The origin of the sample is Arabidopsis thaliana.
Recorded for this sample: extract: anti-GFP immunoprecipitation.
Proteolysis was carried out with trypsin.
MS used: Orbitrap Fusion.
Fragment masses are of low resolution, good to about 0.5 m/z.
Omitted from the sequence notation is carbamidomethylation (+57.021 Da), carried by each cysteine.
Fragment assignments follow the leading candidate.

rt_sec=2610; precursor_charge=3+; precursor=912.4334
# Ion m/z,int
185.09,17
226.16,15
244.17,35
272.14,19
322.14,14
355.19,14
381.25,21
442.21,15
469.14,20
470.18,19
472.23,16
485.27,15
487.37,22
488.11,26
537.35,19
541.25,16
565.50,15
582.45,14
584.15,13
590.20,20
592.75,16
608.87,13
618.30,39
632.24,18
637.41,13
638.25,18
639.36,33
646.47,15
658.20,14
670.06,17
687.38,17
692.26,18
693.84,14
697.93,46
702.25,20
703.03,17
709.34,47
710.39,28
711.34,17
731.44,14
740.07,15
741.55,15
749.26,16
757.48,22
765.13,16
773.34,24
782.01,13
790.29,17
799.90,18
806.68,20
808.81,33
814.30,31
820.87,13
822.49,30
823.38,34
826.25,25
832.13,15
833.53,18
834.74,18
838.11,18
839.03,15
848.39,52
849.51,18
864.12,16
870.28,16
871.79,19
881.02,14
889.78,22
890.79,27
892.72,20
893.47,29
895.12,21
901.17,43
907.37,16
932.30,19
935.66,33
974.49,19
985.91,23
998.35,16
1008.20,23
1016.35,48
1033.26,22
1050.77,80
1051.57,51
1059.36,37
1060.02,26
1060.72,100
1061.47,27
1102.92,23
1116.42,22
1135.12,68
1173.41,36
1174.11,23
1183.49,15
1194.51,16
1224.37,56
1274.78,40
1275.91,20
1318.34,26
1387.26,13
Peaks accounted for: y3+ +FSK 381.25 | y5+ +QE 638.25 | y6+ +A 709.34 | y7+ +I 822.49 | y8+ +I 935.66 | y9+ +D 1050.77 | y15++ 814.30 | y19++ 1016.35 | y20++ +S 1059.36 | y21++ +L 1116.42 | y22++ +N 1173.41 | b6+ 618.30 | b18++ 901.17 | b3-H2O+ 272.14 | b7-H2O+ 687.38 | y6+ M+1 710.39 | y9+ M+1 1051.57
Candidate: TSTTNLSSNSDHSPNAADIIAQEFSK
How sure: 0.99
Could also be: none
Error: +3.7 ppm
Matched intensity: 25%
Bonds covered: 11 of 25
Residues the ladder does not order: T1-T4, S8-D11, H12-A17, Q22-E23, F24-K26